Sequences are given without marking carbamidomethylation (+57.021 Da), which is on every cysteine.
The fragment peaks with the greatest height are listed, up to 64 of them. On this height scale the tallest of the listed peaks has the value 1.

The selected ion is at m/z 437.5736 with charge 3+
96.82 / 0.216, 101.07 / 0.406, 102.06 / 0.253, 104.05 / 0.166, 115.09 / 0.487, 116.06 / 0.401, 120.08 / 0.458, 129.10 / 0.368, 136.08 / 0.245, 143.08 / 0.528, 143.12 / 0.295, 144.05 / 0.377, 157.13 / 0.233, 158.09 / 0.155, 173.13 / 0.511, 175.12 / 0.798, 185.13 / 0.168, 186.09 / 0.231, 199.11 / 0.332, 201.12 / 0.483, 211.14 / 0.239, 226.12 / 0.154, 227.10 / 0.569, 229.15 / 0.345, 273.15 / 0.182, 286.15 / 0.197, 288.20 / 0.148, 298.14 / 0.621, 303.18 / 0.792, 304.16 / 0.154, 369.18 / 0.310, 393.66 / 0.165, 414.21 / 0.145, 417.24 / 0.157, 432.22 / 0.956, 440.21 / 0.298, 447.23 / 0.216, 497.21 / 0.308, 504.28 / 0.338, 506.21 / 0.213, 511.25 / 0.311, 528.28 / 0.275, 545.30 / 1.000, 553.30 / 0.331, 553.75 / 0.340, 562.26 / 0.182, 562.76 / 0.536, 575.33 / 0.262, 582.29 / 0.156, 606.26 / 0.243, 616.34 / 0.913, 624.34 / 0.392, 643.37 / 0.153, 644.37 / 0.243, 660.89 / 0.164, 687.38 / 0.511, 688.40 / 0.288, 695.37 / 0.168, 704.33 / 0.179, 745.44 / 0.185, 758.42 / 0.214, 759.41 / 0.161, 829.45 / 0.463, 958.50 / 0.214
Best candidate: AALPEAAAALEQR (prob. 99%)
Modified residues: none
Calculated monoisotopic mass: 1309.6990 Da
Precursor mass error: -0.0 ppm
Cleavages seen: 11 of 12
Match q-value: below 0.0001
Precursor neutral mass: 1309.699 Da
Residues whose order the peaks leave open: none
Assignments: imm(Q) at 101.07, imm(E) at 102.06, a2 at 115.09, b2 at 143.08, internal-AL-CO at 157.13, y1-NH3 at 158.09, y1 at 175.12, internal-AL at 185.13, internal-PE-CO at 199.11, internal-LP at 211.14, internal-PE at 227.10, y4^2 at 273.15, y2-NH3 at 286.15, internal-PEA at 298.14, y2 at 303.18, internal-PEAA at 369.18, y3-H2O at 414.21, y3 at 432.22, internal-PEAAA at 440.21, internal-PEAAAA at 511.25, y10^2 at 528.28, y4 at 545.30, b6 at 553.30, y5 at 616.34, b7 at 624.34, y6 at 687.38, b8 at 695.37, y7 at 758.42, y8 at 829.45, y9 at 958.50

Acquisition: Sample conditions: organism: Synechococcus; treatment: uninfected. Cleavage enzyme: trypsin. Fragmentation by HCD; spectra measured on Q Exactive.